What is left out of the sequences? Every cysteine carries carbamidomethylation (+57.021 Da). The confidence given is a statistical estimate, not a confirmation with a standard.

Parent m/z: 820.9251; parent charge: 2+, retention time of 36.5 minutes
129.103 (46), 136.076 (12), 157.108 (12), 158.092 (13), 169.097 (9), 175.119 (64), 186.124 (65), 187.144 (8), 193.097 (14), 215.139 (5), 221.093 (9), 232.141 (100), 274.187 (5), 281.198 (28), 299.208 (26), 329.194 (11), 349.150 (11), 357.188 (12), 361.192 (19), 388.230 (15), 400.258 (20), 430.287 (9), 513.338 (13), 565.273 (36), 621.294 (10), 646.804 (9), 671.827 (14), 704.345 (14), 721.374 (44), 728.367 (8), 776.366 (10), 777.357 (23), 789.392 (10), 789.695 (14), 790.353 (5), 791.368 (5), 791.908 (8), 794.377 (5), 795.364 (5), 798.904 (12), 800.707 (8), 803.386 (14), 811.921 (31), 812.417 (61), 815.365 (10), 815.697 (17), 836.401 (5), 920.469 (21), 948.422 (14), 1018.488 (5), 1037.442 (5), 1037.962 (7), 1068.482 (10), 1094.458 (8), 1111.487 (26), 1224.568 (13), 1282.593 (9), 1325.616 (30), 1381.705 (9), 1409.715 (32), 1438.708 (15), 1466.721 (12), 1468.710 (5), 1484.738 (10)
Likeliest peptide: GKITLYEDRGFQ(deam)GR (0.98)
Modifications: deamidation on Q12
Elemental formula: C72H113N21O23
Monoisotopic mass: 1639.8318 Da
Precursor mass error: +2.3 ppm
Matched intensity: 68%
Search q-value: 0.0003
Taxon: Homo sapiens
Neutral mass: 1639.836 Da
Peak assignments: {"imm(Y)": 136.076, "y1-H2O": 157.108, "y1-NH3": 158.092, "b2-NH3": 169.097, "y1": 175.119, "b2": 186.124, "int(IT-CO)": 187.144, "int(IT)": 215.139, "y2": 232.141, "b3-H2O": 281.198, "b3": 299.208, "b4": 400.258, "b5": 513.338, "y5": 565.273, "y10++": 621.294, "y11++": 671.827, "y6-NH3": 704.345, "y6": 721.374, "y12++": 728.367, "precursor-H2O++": 811.921, "precursor-NH3++": 812.417, "y7": 836.401, "b8": 920.469, "y8-NH3": 948.422, "y9-NH3": 1111.487, "y10-NH3": 1224.568, "y11-NH3": 1325.616, "a12": 1381.705, "b12": 1409.715, "y12-NH3": 1438.708, "b13": 1466.721}

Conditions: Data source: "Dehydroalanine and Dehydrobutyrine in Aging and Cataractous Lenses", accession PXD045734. organism=Homo sapiens. Conditions of this sample: material: lens fiber cells; extract: urea-soluble fraction; lens region: inner nucleus. Digestion: trypsin. Mass spectrometer Q Exactive, fragmentation HCD.